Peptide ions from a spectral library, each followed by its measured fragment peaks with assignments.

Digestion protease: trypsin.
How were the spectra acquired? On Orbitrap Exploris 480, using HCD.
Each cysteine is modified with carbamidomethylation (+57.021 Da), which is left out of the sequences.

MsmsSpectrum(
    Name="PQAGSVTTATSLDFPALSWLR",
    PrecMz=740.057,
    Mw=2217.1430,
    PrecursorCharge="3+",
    moz=[101.0709, 102.0548, 110.0713, 120.0807, 129.1022, 157.1327, 169.0972, 173.1283, 175.1191, 201.1231, 207.1125, 216.0977, 226.1174, 244.0950, 244.1652, 285.1328, 316.1505, 331.1966, 353.6799, 362.6848, 398.2043, 407.2077, 417.1988, 421.7475, 441.2062, 444.2823, 448.7262, 457.7304, 469.2529, 483.2383, 492.2419, 495.2857, 522.2651, 540.2771, 561.3142, 597.3073, 611.3156, 623.2955, 630.3820, 631.2664, 641.3170, 666.3352, 674.4028, 684.3461, 712.3734, 722.3491, 724.3634, 742.3655, 745.4354, 795.3949, 813.4075, 842.4872, 857.5167, 896.4459, 965.4736, 983.4872, 986.5497, 989.5587, 1104.5840, 1134.1094, 1217.6661, 1229.6025, 1304.6913, 1305.7129],
    int=[117, 100, 117, 834, 178, 83, 86, 138, 95, 142, 74, 103, 112, 69, 121, 80, 85, 85, 136, 110, 216, 63, 73, 269, 88, 75, 84, 63, 89, 154, 149, 76, 64, 106, 151, 128, 76, 90, 141, 145, 104, 115, 118, 115, 137, 119, 102, 65, 114, 72, 129, 1000, 154, 80, 75, 102, 115, 274, 434, 63, 94, 201, 95, 64],
    ann=["immonium Q", "", "", "immonium F", "", "", "int. PA", "int. VT-28", "y1", "int. VT", "", "int. AGS", "b2", "", "", "", "int. SLD", "", "", "", "", "", "int. TSLD", "y7^2+", "b5", "", "", "", "", "", "", "y8^2+", "b6-18", "b6", "y4", "", "", "", "", "", "b7", "", "y5", "", "", "", "b8-18", "b8", "y6", "b9-18", "b9", "y7", "", "b10-18", "", "b11-18", "", "y8", "y9", "", "y10", "b13", "y11", ""]
)
Assignment confidence: 0.99

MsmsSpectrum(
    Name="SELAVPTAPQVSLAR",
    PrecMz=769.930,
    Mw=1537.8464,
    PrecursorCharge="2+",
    moz=[101.0708, 102.0548, 110.0709, 115.5114, 115.6229, 120.0807, 129.1021, 133.0429, 136.0756, 143.1178, 159.0913, 171.1126, 175.1187, 185.1286, 185.1640, 189.0863, 203.1205, 213.1593, 215.1378, 217.0812, 219.1151, 226.1180, 228.1333, 243.1310, 244.1286, 252.1343, 284.1955, 312.1541, 316.1491, 330.1653, 369.1753, 373.2100, 383.1924, 384.2072, 387.1871, 401.2020, 429.2343, 455.2491, 472.2762, 482.2610, 500.2709, 520.2974, 539.3301, 563.2565, 565.2885, 569.8323, 613.3739, 620.7726, 685.2928, 702.3915, 713.8055, 760.9180, 761.3563, 811.3529, 841.4904, 882.3893, 918.4584, 942.5345, 997.4146, 1021.5799, 1022.5736, 1039.5879, 1138.6588, 1209.7020],
    int=[31, 30, 27, 44, 25, 51, 106, 13, 28, 18, 35, 26, 32, 39, 31, 19, 13, 17, 15, 102, 16, 22, 17, 13, 25, 14, 20, 19, 13, 213, 18, 19, 50, 13, 28, 316, 13, 27, 42, 38, 73, 85, 19, 23, 26, 19, 13, 25, 13, 13, 42, 16, 33, 18, 26, 34, 15, 26, 76, 15, 17, 1000, 61, 26],
    ann=["immonium Q", "immonium E", "", "", "", "", "", "", "", "int. AV-28", "", "int. AV", "y1", "int. LA", "", "a2", "", "", "", "b2", "", "int. PQ", "int. QV", "", "", "", "int. LAV", "b3-18", "", "b3", "", "a4", "b4-18", "", "", "b4", "", "", "a5", "b5-18", "b5", "y10^2+", "", "", "", "y11^2+", "", "", "", "", "", "precursor-18^2+", "", "", "y8", "", "", "y9", "", "y10-18", "", "y10", "y11", "y12"]
)
Assignment confidence: 0.99

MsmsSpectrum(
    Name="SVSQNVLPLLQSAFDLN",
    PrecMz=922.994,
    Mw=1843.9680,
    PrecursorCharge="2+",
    moz=[120.0805, 133.0605, 159.1131, 187.1073, 200.1387, 201.1226, 211.1431, 214.1181, 216.0972, 229.1172, 246.1441, 263.1019, 324.2278, 330.1396, 334.1388, 384.1875, 421.1708, 429.2079, 452.2861, 481.2016, 498.2287, 499.2170, 508.2390, 516.2400, 525.2652, 534.2545, 539.3191, 542.2925, 549.2278, 565.3734, 570.2866, 579.2821, 580.2717, 587.3132, 592.3436, 597.2974, 598.2873, 610.3561, 611.3154, 615.3077, 629.3257, 662.3124, 666.3080, 683.3712, 693.3561, 710.3814, 711.3713, 728.3924, 757.4200, 794.3656, 872.4490, 907.4488, 938.5293, 985.5329, 1051.6110, 1098.6199, 1099.5858, 1100.5623, 1116.5380, 1117.5853, 1153.8929, 1154.2260, 1154.5667, 1230.6715],
    int=[163, 311, 113, 136, 153, 129, 86, 92, 170, 175, 260, 98, 103, 160, 107, 91, 142, 305, 325, 86, 233, 111, 119, 210, 94, 135, 134, 163, 93, 103, 90, 89, 167, 90, 124, 596, 302, 151, 93, 575, 87, 130, 86, 143, 149, 335, 225, 344, 171, 162, 760, 97, 167, 551, 148, 92, 118, 267, 103, 1000, 105, 112, 85, 271],
    ann=["immonium F", "y1", "a2", "b2", "", "", "int. LP", "int. NV", "int. SQ", "y2-17", "y2", "int. FD", "int. LPL", "int. SQN", "int. AFD", "b4-18", "int. SAFD", "int. VSQN", "int. PLLQ", "", "b5-18", "b5-17", "y4", "b5", "", "", "int. PLLQS", "", "", "", "", "", "", "a6", "", "b6-18", "b6-17", "int. PLLQSA", "", "b6", "", "", "y6", "", "", "b7-18", "b7-17", "b7", "", "y7", "", "y8", "b9", "", "b10", "", "y10-18", "y10-17", "", "y10", "", "", "", "y11"]
)
Assignment confidence: 0.99

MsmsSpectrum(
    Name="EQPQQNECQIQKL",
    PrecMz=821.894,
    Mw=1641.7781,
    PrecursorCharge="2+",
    moz=[101.0710, 102.0549, 110.0713, 115.0865, 129.0658, 129.1021, 147.0762, 175.1188, 198.1230, 223.0706, 226.1183, 239.1498, 240.0975, 240.1338, 241.0800, 242.1505, 243.1445, 257.1596, 258.1085, 260.1963, 288.2021, 354.1773, 370.2473, 371.2277, 388.2548, 468.2195, 501.3394, 597.2615, 627.2824, 629.3992, 654.3478, 675.8283, 676.3220, 684.3447, 684.8321, 693.3447, 698.9719, 767.8067, 768.0624, 769.3796, 789.4297, 804.3804, 812.3992, 813.3846, 815.4146, 815.7438, 816.0697, 816.3915, 868.3230, 885.3482, 918.4730, 981.3942, 998.4334, 1015.4733, 1032.5137, 1109.4720, 1126.4956, 1142.5519, 1143.5464, 1160.5720, 1254.5774, 1288.6311, 1368.6584, 1385.6847],
    int=[51, 118, 45, 44, 156, 375, 83, 35, 32, 27, 199, 38, 171, 89, 73, 27, 27, 40, 141, 208, 38, 110, 55, 64, 84, 41, 46, 53, 30, 27, 27, 36, 42, 36, 187, 1000, 33, 61, 70, 29, 74, 40, 42, 33, 64, 107, 100, 76, 27, 73, 52, 41, 101, 27, 139, 35, 98, 26, 67, 156, 30, 40, 32, 386],
    ann=["immonium Q", "a1", "", "", "", "", "", "", "int. QP-28", "", "int. QP", "", "b2-18", "", "b2-17", "int. QI", "", "int. QK", "b2", "y2", "", "int. QPQ", "y3-18", "y3-17", "y3", "int. PQQN", "y4", "int. PQQNE", "", "y5", "", "", "", "y11-18^2+", "y11-17^2+", "y11^2+", "", "", "", "", "y6", "", "", "precursor-17^2+", "", "", "", "", "", "", "y7", "", "", "", "y8", "", "", "y9-18", "y9-17", "y9", "", "y10", "y11-17", "y11"]
)
Assignment confidence: 0.99

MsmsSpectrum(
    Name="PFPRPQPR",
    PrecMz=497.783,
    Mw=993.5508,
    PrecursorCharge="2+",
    moz=[101.0710, 102.0549, 104.0527, 110.0711, 112.0868, 113.0708, 115.0864, 120.0807, 129.1021, 130.0862, 131.0808, 133.0430, 136.0755, 143.1177, 147.1127, 159.0757, 171.1120, 175.1187, 185.1271, 199.1800, 217.1331, 226.1180, 240.1330, 245.1278, 254.1594, 255.1444, 272.1712, 294.1812, 295.1775, 297.1542, 313.1886, 314.1820, 328.1133, 351.1654, 367.2082, 368.1934, 370.2080, 375.7217, 385.2185, 440.7419, 449.2563, 479.2717, 480.2610, 488.7817, 489.2700, 561.3019, 567.2336, 636.3608, 673.3791, 690.3276, 701.3759, 708.4142, 716.3848, 719.3995, 723.3895, 733.4095, 750.4352, 767.3649, 820.4468, 837.4224, 838.4557, 848.4437, 880.4819, 881.4709],
    int=[102, 165, 97, 172, 109, 58, 64, 671, 700, 130, 70, 80, 154, 78, 248, 94, 54, 331, 55, 58, 738, 124, 57, 305, 94, 209, 138, 81, 86, 54, 54, 83, 64, 72, 265, 156, 58, 423, 75, 92, 131, 63, 94, 78, 373, 120, 131, 56, 123, 133, 149, 106, 57, 71, 103, 1000, 117, 78, 134, 96, 168, 91, 130, 72],
    ann=["immonium Q", "", "", "", "immonium R-17", "", "", "immonium F", "", "", "", "", "", "", "", "", "", "y1", "", "", "a2", "int. PQ", "", "b2", "y2-18", "y2-17", "y2", "", "", "", "", "a3", "", "", "y6-17^2+", "", "", "y6^2+", "", "y7-17^2+", "y7^2+", "y4-18", "y4-17", "precursor-18^2+", "precursor-17^2+", "", "", "y5-17", "", "", "", "", "", "", "b6", "y6-17", "y6", "", "b7", "", "", "", "y7-17", ""]
)
Assignment confidence: 0.90